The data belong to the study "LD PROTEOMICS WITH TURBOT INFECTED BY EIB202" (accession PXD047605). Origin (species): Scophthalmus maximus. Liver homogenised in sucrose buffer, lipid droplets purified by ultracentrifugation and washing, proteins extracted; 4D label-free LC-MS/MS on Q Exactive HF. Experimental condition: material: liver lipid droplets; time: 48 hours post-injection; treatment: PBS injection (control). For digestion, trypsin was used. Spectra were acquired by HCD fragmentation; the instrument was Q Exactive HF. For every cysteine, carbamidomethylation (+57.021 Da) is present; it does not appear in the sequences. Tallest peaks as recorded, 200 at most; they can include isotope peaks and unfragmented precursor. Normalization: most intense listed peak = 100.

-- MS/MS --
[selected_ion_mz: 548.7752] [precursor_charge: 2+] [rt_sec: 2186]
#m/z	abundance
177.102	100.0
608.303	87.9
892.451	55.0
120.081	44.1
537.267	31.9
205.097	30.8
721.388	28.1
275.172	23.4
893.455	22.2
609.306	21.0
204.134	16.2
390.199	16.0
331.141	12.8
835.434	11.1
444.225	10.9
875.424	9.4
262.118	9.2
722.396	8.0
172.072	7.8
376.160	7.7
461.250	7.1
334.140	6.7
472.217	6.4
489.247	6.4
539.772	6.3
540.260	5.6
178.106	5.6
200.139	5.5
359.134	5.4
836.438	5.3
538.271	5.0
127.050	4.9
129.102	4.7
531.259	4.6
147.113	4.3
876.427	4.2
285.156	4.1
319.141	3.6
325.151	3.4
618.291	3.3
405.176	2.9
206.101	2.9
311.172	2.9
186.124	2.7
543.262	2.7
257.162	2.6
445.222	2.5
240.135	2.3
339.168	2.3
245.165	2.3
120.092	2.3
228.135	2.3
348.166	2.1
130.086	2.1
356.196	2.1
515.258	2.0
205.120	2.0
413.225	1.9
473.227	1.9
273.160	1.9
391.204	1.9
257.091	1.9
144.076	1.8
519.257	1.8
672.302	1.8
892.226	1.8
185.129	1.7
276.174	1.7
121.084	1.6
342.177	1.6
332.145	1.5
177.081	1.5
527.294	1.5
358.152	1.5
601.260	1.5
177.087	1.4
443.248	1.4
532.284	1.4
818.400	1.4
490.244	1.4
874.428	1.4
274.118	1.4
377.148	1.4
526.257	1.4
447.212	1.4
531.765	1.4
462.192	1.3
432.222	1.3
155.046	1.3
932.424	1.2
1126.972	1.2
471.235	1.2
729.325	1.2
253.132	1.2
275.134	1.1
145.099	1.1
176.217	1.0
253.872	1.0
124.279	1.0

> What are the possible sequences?
1. GFGNIAFDAGK: very high, 99%

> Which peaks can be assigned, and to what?
a2 177.102
y6 608.303
y9 892.451
Imm-F 120.081
y5 537.267
b2 205.097
y7 721.388
y3 275.172
y9 M+1 893.455
y6 M+1 609.306
y2 204.134
y4 390.199
y8 835.434
y9-NH3 875.424
b3 262.118
y7 M+1 722.396
int GN 172.072
b4 376.160
a5 461.250
int AFD 334.140
b5-NH3 472.217
b5 489.247
prec-H2O++ 539.772
prec-NH3++ 540.260
a2 M+1 178.106
int NI-CO 200.139
b4-NH3 359.134
y8 M+1 836.438
y5 M+1 538.271
y1-H2O 129.102
y1 147.113
y9-NH3 M+1 876.427
int GNI 285.156
int FGN 319.141
int AFDA 405.176
b2 M+1 206.101
y2-H2O 186.124
b6-NH3 543.262
y3-H2O 257.162
int NI 228.135
a4 348.166
y1-NH3 130.086
int GNIA 356.196
y4 M+1 391.204
int GN-CO 144.076
y5-H2O 519.257
int IA 185.129
y3 M+1 276.174
Imm-F M+1 121.084
b4-H2O 358.152
y8-NH3 818.400
int FGNI 432.222
b10-H2O 932.424
b5-H2O 471.235

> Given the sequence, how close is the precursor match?
Error in ppm: +0.9 (calculated m/z 548.7747).

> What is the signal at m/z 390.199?
m/z 390.199 is assigned as y4, that is, the last 4 residues (DAGK), charge 1+.

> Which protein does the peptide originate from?
Fibrinogen beta chain (F2P81_018044, A0A6A4S8Q9), residues 326 to 336; number of other genes with the same peptide: 2.